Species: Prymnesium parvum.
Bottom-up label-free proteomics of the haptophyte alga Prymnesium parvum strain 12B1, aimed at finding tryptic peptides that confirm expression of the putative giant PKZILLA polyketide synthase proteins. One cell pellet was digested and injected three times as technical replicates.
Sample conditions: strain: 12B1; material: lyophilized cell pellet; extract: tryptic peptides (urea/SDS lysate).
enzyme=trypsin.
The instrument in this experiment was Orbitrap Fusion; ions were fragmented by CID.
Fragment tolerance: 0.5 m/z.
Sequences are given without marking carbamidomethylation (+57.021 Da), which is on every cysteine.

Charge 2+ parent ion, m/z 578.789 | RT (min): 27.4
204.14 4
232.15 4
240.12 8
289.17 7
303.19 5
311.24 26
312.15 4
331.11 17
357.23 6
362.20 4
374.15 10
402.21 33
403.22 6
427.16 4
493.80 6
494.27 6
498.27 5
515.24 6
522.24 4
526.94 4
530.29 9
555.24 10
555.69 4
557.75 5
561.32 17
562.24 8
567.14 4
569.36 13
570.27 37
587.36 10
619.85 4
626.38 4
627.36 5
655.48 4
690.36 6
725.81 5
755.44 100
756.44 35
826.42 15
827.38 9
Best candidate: LGCAPAGPAGTGK
ID confidence: almost certain
Formula: C48H81N15O16S; Theoretical neutral mass: 1155.5706 Da; Share of listed intensity explained: 60%; Backbone bonds with an ion: 8 of 12; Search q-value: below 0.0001; Residues the ladder does not order: P5-A6, P8-A9, G10-T11, G12-K13
Explained peaks: y2 at 204.14, a3 at 303.19, b3 at 331.11, y4 at 362.20, a4 at 374.15, b4 at 402.21, b4 isotope at 403.22, y11²⁺ at 493.80, y12²⁺ at 522.24, y6 at 530.29, y7-H2O at 569.36, y7 at 587.36, b7 at 627.36, y9 at 755.44, y9 isotope at 756.44, y10 at 826.42, y10 isotope at 827.38